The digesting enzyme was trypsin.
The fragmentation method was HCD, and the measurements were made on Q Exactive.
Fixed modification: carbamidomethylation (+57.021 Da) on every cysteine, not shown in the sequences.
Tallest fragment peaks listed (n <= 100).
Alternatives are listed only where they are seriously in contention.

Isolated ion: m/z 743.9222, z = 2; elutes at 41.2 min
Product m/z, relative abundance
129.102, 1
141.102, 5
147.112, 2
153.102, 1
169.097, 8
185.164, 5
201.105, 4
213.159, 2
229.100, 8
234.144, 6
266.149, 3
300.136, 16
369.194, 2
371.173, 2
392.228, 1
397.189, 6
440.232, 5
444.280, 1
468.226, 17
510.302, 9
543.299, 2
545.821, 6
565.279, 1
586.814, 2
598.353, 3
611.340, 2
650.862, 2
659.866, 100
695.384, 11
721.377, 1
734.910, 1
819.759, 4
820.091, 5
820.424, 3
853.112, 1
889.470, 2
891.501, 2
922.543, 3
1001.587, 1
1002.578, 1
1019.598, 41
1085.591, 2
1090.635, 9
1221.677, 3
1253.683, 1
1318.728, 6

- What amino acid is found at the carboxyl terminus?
  Residue: lysine (K).

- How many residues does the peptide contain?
  15 residues long.

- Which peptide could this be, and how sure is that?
  PAPMAPPRAPGPLSK, 90%

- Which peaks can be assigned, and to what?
  129.102,y1-H2O+
141.102,a2+
147.112,y1+
169.097,b2+
201.105,PM-CO internal
229.100,PM internal
234.144,y2+
266.149,b3+
300.136,APM internal
369.194,a4+
371.173,APMA internal
397.189,b4+
440.232,a5+
444.280,y4+
468.226,b5+
510.302,y10++
545.821,y11++
565.279,b6+
598.353,y6+
611.340,y12++
650.862,y13-H2O++
659.866,y13++
695.384,y14++
734.910,precursor-H2O++
889.470,b9+
922.543,y9+
1001.587,y10-H2O+
1002.578,y10-NH3+
1019.598,y10+
1090.635,y11+
1221.677,y12+
1253.683,b13+
1318.728,y13+

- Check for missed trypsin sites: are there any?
  1 altogether: after R8.